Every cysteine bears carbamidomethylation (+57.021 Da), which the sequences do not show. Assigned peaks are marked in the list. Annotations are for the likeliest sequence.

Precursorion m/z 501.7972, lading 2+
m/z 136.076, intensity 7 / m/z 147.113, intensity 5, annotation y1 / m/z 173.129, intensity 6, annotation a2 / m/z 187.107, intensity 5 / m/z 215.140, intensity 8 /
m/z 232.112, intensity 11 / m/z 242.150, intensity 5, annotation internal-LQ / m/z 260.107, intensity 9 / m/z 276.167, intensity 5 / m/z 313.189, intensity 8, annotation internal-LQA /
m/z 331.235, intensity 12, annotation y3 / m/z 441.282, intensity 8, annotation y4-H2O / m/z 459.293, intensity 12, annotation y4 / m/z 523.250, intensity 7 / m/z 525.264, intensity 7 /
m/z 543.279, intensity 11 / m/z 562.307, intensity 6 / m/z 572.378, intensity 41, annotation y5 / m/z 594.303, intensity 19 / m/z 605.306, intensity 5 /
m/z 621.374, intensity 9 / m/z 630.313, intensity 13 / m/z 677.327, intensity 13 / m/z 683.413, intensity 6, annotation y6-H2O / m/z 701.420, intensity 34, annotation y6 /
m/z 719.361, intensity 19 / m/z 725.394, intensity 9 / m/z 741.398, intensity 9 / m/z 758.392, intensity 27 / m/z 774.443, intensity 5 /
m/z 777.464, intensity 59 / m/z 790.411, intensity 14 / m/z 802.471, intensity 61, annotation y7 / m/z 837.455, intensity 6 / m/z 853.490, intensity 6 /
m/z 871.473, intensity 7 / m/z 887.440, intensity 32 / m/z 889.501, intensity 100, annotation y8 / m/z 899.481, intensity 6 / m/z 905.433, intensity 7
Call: LSTELQAIK (99%)
PTMs: none
Calculated mass: 1001.5757 Da
Mass error: +4.1 ppm
Matched intensity: 47%
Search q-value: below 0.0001
Protein's organism: Toxoplasma gondii

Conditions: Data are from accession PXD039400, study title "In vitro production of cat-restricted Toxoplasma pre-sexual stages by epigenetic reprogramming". Species in the dataset: Homo sapiens and Toxoplasma gondii RH. Recorded for this sample: strain: RH AP2XII-1 mAID / AP2XI-2 mAID; material: infected human foreskin fibroblast cells; genotype: AP2XII-1 and AP2XI-2 conditional double knockdown (auxin-inducible degron); treatment: indole-3-acetic acid (AP2 depletion); time: 48 h; medium: DMEM with 10% fetal bovine serum. Cleavage enzyme: trypsin. Instrument used: Q Exactive HF.